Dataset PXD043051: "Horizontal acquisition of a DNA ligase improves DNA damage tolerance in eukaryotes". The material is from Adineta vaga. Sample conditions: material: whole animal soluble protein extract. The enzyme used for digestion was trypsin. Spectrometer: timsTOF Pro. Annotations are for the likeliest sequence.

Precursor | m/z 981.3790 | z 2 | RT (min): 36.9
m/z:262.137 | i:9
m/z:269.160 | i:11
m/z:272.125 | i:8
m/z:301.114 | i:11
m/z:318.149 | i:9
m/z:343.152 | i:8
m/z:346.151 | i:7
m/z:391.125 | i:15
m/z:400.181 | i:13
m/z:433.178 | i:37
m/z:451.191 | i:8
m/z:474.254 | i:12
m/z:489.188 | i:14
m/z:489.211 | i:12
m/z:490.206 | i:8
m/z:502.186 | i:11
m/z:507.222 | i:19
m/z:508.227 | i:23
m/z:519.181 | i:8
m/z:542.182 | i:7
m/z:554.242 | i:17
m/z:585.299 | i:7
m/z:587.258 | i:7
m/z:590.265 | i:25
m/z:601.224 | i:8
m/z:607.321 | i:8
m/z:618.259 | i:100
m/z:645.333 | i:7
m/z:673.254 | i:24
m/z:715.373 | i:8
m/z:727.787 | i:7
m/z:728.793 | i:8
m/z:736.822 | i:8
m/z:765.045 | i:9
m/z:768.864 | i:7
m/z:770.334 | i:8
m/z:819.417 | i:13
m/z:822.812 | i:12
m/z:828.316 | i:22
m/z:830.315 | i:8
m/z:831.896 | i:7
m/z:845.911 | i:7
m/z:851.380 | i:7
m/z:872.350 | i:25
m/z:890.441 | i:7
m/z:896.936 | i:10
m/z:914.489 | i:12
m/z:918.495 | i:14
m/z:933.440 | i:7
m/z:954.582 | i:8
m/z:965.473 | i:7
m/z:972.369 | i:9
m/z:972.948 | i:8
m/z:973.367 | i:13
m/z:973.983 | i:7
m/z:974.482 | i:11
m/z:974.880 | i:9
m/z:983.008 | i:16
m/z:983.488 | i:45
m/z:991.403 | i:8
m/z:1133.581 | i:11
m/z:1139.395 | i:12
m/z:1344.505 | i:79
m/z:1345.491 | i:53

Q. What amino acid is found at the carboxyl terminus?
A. It is lysine (K).

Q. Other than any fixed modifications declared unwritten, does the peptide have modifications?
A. Yes, this peptide carries carbamidomethylation on C8, carbamidomethylation on C9 and carbamidomethylation on C12.

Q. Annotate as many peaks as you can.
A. 262.137 is y2+, 272.125 is internal VDG, 301.114 is internal DGQ, 318.149 is b3+, 400.181 is internal VDGQ, 433.178 is b4+, 490.206 is b5+, 554.242 is y4+, 590.265 is a6+, 601.224 is b6-NH3+, 618.259 is b6+, 727.787 is y11-H2O++, 822.812 is y13++, 828.316 is y6+, 872.350 is y14++, 972.369 is precursor-H2O++, 1344.505 is y10+

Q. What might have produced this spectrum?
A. SMVDGQPC(+57.02)C(+57.02)VNC(+57.02)YEDK
Conf.: 0.99

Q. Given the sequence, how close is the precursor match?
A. Referenced to the computed m/z of 981.3785, the error is +0.6 ppm.